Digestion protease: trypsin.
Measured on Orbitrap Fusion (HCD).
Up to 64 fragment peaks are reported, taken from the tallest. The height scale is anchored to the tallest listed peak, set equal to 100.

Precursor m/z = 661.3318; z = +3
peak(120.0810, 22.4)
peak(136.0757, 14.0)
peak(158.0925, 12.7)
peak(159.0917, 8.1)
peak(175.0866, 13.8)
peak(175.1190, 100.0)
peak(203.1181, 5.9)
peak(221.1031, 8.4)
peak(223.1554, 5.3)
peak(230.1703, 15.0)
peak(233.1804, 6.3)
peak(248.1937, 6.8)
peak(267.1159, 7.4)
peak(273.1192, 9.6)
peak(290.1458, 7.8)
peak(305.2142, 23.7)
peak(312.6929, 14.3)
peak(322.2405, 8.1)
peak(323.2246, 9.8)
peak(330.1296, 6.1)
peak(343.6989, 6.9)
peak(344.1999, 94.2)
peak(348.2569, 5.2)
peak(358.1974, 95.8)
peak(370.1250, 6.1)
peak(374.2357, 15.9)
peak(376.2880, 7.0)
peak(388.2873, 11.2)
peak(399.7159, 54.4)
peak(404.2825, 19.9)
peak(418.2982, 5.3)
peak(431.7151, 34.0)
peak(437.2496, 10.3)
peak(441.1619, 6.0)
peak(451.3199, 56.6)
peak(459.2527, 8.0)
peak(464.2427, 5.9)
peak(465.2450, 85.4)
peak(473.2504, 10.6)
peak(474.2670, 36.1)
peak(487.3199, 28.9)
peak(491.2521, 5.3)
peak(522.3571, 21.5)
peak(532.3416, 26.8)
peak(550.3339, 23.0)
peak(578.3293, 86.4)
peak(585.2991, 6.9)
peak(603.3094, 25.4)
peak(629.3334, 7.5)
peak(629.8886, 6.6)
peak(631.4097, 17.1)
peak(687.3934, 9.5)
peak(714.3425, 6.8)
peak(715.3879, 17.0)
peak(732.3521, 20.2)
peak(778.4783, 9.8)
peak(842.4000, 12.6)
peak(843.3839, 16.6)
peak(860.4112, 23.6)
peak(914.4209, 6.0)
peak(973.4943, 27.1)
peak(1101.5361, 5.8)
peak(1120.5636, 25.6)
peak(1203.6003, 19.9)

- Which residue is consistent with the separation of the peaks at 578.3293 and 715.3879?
  The gap amounts to 137.0586; the matching residue is histidine (H) at residue mass 137.0589.

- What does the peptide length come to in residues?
  Number of residues: 13.

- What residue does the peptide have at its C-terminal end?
  R, that is, arginine.

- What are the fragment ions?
  y1 +R 175.1190
y2 +D 290.1458
y4 +AI 474.2670
y5 +E 603.3094
y6 +E 732.3521
y7 +Q 860.4112
y8 +L 973.4943
y9 +F 1120.5636
b1 +(tmtpro)-C(cam) 465.2450
b2 +L 578.3293
b3 +H 715.3879
b3(2+) 358.1974
b4(2+) +M(ox) 431.7151
y1-NH3 158.0925
y2-NH3 273.1192
y5-H2O 585.2991
y6-H2O 714.3425
y7-H2O 842.4000
y7-NH3 843.3839
y10-CH4SO 1203.6003
a1 437.2496
a2 550.3339
a3 687.3934
internal EEA 330.1296
imm. F 120.0810
whole tag 305.2142

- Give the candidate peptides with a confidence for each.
  (tmtpro)-C(cam)LHM(ox)FLQEEAIDR
Match probability: 99%
Not ruled out: none in contention

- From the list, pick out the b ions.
  b1, b2, b3 and b4.

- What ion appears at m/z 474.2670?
  m/z 474.2670 corresponds to y4, i.e. the last 4 residues (AIDR), charge 1+.